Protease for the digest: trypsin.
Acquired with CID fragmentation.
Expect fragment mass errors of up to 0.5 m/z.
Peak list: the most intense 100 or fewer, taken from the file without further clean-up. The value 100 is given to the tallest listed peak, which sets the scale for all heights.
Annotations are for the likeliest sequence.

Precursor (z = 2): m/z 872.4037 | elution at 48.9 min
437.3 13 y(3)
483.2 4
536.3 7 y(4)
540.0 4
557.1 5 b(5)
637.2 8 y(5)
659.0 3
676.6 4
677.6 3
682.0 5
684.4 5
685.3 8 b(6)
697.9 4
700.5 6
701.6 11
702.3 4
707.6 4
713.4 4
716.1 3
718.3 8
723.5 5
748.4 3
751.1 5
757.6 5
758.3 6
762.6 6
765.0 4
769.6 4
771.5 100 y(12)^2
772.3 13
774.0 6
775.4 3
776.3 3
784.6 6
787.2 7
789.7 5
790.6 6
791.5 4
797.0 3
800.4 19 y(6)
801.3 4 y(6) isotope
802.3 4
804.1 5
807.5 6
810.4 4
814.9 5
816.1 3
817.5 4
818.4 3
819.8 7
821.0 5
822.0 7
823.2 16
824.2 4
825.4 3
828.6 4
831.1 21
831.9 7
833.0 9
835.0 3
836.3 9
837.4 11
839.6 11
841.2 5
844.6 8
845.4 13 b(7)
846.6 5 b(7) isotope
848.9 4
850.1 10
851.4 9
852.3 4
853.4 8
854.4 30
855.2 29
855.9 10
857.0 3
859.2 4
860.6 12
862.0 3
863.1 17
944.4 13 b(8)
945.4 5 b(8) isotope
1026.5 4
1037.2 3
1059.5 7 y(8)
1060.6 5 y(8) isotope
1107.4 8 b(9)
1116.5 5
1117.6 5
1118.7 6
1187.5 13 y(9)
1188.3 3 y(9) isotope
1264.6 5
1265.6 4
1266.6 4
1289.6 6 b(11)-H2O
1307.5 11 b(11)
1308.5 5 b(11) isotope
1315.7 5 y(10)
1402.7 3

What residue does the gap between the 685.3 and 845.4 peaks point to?
A residue mass of 160.0, that of cysteine (C) with carbamidomethylation, matches the observed gap of 160.1.

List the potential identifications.
SDPEQQC[Carbamidomethyl]VYTVYVR
Estimated probability: 0.99

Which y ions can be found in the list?
y3, y4, y5, y6, y8, y9, y10 and y12.

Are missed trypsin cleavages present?
Zero.

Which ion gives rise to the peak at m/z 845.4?
Ion: b(7). m/z: 845.4. Corresponds to the first 7 residues (SDPEQQC), charge 1+.

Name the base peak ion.
The m/z 771.5 peak is y(12)^2, meaning the last 12 residues (PEQQCVYTVYVR), charge 2+.